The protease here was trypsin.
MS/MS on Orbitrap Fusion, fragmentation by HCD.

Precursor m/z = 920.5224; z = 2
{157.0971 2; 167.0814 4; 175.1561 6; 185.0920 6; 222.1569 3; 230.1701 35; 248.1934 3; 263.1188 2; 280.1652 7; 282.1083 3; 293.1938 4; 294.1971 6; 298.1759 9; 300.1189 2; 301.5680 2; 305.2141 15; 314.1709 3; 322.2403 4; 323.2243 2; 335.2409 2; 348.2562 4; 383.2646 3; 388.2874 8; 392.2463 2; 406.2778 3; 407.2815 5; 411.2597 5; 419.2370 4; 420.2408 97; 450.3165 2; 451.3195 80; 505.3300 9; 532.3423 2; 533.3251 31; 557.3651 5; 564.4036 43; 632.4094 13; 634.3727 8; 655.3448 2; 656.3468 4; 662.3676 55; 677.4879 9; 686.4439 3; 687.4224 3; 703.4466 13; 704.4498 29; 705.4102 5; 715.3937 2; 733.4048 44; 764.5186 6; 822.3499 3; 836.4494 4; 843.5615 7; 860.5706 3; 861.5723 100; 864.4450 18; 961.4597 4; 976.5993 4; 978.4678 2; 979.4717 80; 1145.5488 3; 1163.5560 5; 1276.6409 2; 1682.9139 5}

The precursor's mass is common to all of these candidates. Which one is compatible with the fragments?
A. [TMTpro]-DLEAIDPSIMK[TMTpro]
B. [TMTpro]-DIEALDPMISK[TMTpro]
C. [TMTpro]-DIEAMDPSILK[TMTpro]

Candidate C. For the b and y ions, the match counts are 5 for A, 5 for B and 14 for C.

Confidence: 99%
Ions assigned: 451.3195 -> y1 | 564.4036 -> y2 | 677.4879 -> y3 | 764.5186 -> y4 | 861.5723 -> y5 | 976.5993 -> y6 | 420.2408 -> b1 | 533.3251 -> b2 | 662.3676 -> b3 | 733.4048 -> b4 | 864.4450 -> b5 | 979.4717 -> b6 | 1163.5560 -> b8 | 1276.6409 -> b9 | 843.5615 -> y5-H2O | 715.3937 -> b4-H2O | 961.4597 -> b6-H2O | 1145.5488 -> b8-H2O | 392.2463 -> a1 | 505.3300 -> a2 | 634.3727 -> a3 | 705.4102 -> a4 | 836.4494 -> a5 | 157.0971 -> internal-PS-CO | 167.0814 -> internal-PS-H2O | 185.0920 -> internal-PS | 280.1652 -> internal-PSI-H2O | 282.1083 -> internal-DPS-H2O | 298.1759 -> internal-PSI | 300.1189 -> internal-DPS | 314.1709 -> internal-IEA | 411.2597 -> internal-PSIL | 305.2141 -> intact tag